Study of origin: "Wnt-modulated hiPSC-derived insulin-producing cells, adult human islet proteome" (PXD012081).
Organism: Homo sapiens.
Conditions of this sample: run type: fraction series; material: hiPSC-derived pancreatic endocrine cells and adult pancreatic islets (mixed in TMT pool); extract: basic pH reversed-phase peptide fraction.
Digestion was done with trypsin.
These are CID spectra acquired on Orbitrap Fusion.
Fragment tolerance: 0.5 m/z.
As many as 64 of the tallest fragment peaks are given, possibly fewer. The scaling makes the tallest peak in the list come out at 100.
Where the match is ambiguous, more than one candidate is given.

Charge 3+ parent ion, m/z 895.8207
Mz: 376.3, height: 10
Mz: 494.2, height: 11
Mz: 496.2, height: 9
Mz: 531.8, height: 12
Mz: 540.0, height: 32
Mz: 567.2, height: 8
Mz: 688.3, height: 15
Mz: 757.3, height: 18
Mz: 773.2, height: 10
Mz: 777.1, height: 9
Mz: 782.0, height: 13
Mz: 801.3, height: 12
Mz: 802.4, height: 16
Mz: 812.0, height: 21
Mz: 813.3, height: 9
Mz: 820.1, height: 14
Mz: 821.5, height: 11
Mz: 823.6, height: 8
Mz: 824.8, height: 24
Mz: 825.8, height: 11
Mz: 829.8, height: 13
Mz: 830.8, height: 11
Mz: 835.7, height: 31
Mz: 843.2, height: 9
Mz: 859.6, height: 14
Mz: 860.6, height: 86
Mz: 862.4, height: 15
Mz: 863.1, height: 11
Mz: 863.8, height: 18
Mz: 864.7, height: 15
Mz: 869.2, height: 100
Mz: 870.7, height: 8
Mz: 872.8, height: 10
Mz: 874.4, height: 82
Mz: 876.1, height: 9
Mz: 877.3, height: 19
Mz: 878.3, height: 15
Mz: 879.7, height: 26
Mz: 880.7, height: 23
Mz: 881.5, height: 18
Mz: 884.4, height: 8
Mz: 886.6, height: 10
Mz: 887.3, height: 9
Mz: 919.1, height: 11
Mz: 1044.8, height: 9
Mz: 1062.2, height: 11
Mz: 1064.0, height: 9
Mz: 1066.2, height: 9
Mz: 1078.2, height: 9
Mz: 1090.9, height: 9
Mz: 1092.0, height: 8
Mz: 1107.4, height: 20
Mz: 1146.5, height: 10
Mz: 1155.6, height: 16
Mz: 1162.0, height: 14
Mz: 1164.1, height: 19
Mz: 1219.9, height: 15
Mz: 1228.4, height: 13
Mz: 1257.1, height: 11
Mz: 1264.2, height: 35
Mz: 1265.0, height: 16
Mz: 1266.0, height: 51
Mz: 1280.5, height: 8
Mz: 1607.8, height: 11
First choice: (+229.16)-EISELNETFLSDSEK(+229.16)EK(+229.16), confident
Modified residues: a TMT 6/10/11-plex tag on the N-terminus, a TMT 6/10/11-plex tag on K15 and a TMT 6/10/11-plex tag on K17 | Theoretical neutral mass: 2684.4365 Da | Precursor mass error: +1.4 ppm | Backbone bonds with an ion: 10 of 16 | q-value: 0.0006 | Protein's organism: Homo sapiens | Precursor neutral mass: 2684.440 Da | Order not shown by the fragments: N6-E7, T8-L10, S11-D12, S13-E14, K15-E16
Peak labels:
Mz: 376.3, height: 10, label: y1
Mz: 494.2, height: 11, label: none
Mz: 496.2, height: 9, label: none
Mz: 531.8, height: 12, label: none
Mz: 540.0, height: 32, label: y5^2+
Mz: 567.2, height: 8, label: none
Mz: 688.3, height: 15, label: b4
Mz: 757.3, height: 18, label: none
Mz: 773.2, height: 10, label: none
Mz: 777.1, height: 9, label: none
Mz: 782.0, height: 13, label: none
Mz: 801.3, height: 12, label: b5
Mz: 802.4, height: 16, label: none
Mz: 812.0, height: 21, label: none
Mz: 813.3, height: 9, label: none
Mz: 820.1, height: 14, label: none
Mz: 821.5, height: 11, label: y10^2+
Mz: 823.6, height: 8, label: none
Mz: 824.8, height: 24, label: none
Mz: 825.8, height: 11, label: none
Mz: 829.8, height: 13, label: none
Mz: 830.8, height: 11, label: none
Mz: 835.7, height: 31, label: none
Mz: 843.2, height: 9, label: none
Mz: 859.6, height: 14, label: none
Mz: 860.6, height: 86, label: none
Mz: 862.4, height: 15, label: y3
Mz: 863.1, height: 11, label: none
Mz: 863.8, height: 18, label: none
Mz: 864.7, height: 15, label: none
Mz: 869.2, height: 100, label: none
Mz: 870.7, height: 8, label: none
Mz: 872.8, height: 10, label: none
Mz: 874.4, height: 82, label: none
Mz: 876.1, height: 9, label: none
Mz: 877.3, height: 19, label: none
Mz: 878.3, height: 15, label: none
Mz: 879.7, height: 26, label: none
Mz: 880.7, height: 23, label: none
Mz: 881.5, height: 18, label: none
Mz: 884.4, height: 8, label: none
Mz: 886.6, height: 10, label: none
Mz: 887.3, height: 9, label: none
Mz: 919.1, height: 11, label: none
Mz: 1044.8, height: 9, label: none
Mz: 1062.2, height: 11, label: none
Mz: 1064.0, height: 9, label: y14^2+
Mz: 1066.2, height: 9, label: none
Mz: 1078.2, height: 9, label: none
Mz: 1090.9, height: 9, label: none
Mz: 1092.0, height: 8, label: none
Mz: 1107.4, height: 20, label: y15^2+
Mz: 1146.5, height: 10, label: none
Mz: 1155.6, height: 16, label: none
Mz: 1162.0, height: 14, label: none
Mz: 1164.1, height: 19, label: y16^2+
Mz: 1219.9, height: 15, label: none
Mz: 1228.4, height: 13, label: none
Mz: 1257.1, height: 11, label: none
Mz: 1264.2, height: 35, label: none
Mz: 1265.0, height: 16, label: none
Mz: 1266.0, height: 51, label: none
Mz: 1280.5, height: 8, label: y7
Mz: 1607.8, height: 11, label: b12